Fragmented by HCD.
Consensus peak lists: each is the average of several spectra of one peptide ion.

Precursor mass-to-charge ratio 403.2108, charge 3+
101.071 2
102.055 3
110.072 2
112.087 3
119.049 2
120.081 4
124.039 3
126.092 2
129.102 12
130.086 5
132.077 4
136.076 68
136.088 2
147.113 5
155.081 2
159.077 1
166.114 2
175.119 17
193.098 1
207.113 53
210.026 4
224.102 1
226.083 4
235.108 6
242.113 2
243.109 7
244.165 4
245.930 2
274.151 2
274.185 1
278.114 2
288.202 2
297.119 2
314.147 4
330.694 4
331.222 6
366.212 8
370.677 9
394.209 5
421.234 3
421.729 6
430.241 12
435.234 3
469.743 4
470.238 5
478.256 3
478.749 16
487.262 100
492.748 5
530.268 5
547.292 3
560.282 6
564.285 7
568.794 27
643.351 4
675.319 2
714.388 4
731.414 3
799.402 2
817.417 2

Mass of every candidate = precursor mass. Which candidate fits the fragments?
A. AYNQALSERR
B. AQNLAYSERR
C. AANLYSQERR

Result: A, AYNQALSERR. For the b and y ions, the match counts are 12 for A, 7 for B and 4 for C.

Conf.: very high, 99%
Assignments: 487.262 y8++ | 136.076 imm(Y) | 207.113 a2 | 568.794 y9++ | 175.119 y1 | 478.749 y8-NH3++ | 430.241 y7++ | 366.212 y6++ | 243.109 internal NQ | 331.222 y2 | 235.108 b2 | 421.729 y7-NH3++ | 560.282 y9-NH3++ | 530.268 y4-NH3 | 714.388 y6-NH3 | 643.351 y5-NH3 | 314.147 internal NQA | 330.694 y5++ | 112.087 imm(R-NH3) | 421.234 y7-H2O++ | 547.292 y4 | 478.256 y8-H2O++ | 102.055 imm(E) | 731.414 y6 | 274.151 y4++ | 278.114 internal YN | 101.071 imm(Q) | 166.114 y2++